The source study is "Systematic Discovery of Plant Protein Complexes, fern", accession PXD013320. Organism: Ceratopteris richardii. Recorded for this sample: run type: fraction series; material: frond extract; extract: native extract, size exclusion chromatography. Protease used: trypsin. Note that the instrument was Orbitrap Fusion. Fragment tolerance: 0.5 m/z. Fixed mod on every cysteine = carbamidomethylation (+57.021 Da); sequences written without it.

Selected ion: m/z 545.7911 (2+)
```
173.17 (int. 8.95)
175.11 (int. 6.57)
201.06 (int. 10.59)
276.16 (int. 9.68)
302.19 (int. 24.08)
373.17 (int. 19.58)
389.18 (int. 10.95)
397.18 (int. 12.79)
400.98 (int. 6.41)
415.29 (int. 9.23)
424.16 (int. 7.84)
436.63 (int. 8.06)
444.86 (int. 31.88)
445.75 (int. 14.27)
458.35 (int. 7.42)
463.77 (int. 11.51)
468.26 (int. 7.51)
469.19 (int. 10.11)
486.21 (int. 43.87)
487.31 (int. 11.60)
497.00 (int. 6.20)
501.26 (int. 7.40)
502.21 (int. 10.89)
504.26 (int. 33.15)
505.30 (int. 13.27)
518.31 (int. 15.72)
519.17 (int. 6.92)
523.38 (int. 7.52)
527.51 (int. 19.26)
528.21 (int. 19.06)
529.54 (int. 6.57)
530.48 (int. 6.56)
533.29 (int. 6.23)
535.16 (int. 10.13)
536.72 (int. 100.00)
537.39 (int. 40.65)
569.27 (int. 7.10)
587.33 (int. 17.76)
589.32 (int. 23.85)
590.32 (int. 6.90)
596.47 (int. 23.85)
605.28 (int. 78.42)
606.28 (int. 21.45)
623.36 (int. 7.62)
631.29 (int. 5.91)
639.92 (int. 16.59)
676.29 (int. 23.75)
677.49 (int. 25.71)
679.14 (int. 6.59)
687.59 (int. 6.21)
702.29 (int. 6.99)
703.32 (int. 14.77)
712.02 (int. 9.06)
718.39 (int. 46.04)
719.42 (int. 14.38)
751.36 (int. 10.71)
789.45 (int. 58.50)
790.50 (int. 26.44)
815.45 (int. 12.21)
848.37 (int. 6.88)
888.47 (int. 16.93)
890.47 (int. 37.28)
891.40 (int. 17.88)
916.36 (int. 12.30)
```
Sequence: SDVALTDLTR
Match probability: 99%
Chemical formula: C45H79N13O18; Monoisotopic mass: 1089.5666 Da; Matched intensity: 55%; Bond coverage: 8 of 9; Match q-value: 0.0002; Observed mass: 1089.568 Da; Residues whose order the peaks leave open: S1-D2
Fragment assignments: y(2) at 276.16; b(3) at 302.19; b(4) at 373.17; y(3) at 389.18; y(8) 2+ at 444.86; a(5) at 458.35; b(5)-H2O at 468.26; b(5) at 486.21; b(5) iso1 at 487.31; y(4) at 504.26; y(4) iso1 at 505.30; precursor-H2O 2+ at 536.72; b(6)-H2O at 569.27; b(6) at 587.33; y(5) at 605.28; y(5) iso1 at 606.28; b(7) at 702.29; y(6) at 718.39; y(6) iso1 at 719.42; y(7) at 789.45; y(7) iso1 at 790.50; b(8) at 815.45; y(8) at 888.47; b(9) at 916.36